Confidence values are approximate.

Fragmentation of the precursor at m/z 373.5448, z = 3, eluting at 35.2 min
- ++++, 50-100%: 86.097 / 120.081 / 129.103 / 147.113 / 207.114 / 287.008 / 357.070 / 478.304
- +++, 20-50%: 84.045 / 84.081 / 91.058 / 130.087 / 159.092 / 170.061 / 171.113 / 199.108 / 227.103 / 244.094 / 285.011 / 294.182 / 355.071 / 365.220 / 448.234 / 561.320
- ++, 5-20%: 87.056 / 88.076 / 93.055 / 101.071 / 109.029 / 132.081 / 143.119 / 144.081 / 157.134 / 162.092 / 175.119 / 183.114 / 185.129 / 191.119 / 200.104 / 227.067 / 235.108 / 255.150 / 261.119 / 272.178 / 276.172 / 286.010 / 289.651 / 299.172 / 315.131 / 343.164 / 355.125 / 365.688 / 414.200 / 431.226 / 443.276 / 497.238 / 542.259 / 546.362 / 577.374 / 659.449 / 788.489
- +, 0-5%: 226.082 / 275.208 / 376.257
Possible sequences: {"VAQDQVLAFK": "secure, 99%"}
Mods: none | Matched intensity: 43% | Bonds covered: 8 of 9 | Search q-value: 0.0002 | Order not shown by the fragments: V1-A2
Assignments:
147.113	y1
294.182	y2
365.220	y3
183.114	y3++
478.304	y4
577.374	y5
171.113	b2
299.172	b3
414.200	b4
542.259	b5
129.103	y1-H2O
130.087	y1-NH3
276.172	y2-H2O
143.119	a2
315.131	int. AQD
343.164	int. DQV
84.045	immonium Q-NH3
84.081	immonium K-NH3
86.097	immonium L/I
101.071	immonium Q
120.081	immonium F

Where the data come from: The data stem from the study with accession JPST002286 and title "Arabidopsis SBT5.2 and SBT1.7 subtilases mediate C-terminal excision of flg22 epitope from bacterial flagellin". Recorded for this sample: organism: Arabidopsis thaliana; strain: Columbia; material: submerged culture medium; genotype: wild type; medium: B5 liquid medium with 1% sucrose; extract: Lys-C/trypsin digest. Proteins were cut into peptides with trypsin. MS instrument: Q Exactive | fragmentation: HCD.